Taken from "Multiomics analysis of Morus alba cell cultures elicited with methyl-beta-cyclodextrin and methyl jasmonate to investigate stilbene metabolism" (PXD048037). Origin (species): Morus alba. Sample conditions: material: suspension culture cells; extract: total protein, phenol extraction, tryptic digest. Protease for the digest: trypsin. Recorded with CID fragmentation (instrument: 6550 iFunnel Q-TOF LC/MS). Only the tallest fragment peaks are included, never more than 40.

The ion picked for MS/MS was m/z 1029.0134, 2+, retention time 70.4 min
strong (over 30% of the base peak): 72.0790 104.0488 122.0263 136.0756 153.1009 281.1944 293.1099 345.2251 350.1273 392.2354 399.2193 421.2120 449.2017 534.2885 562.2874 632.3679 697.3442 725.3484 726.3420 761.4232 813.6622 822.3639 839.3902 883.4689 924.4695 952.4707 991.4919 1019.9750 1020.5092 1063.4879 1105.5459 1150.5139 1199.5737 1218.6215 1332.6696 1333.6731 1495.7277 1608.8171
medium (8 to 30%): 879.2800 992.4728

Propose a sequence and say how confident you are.
YEGVLYNINTEESSIGLR - confident, 99%

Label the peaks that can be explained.
y3 = 345.2251 | y6 = 632.3679 | y7 = 761.4232 | y9 = 991.4919 | y10 = 1105.5459 | y11 = 1218.6215 | y12 = 1332.6696 | y13 = 1495.7277 | y14 = 1608.8171 | b2 = 293.1099 | b4 = 449.2017 | b5 = 562.2874 | b6 = 725.3484 | b7 = 839.3902 | b8 = 952.4707 | b7-NH3 = 822.3639 | a5 = 534.2885 | parent-NH3(2+) = 1020.5092 | int. EGVL = 399.2193 | immonium V = 72.0790 | immonium Y = 136.0756 | y12 isotope = 1333.6731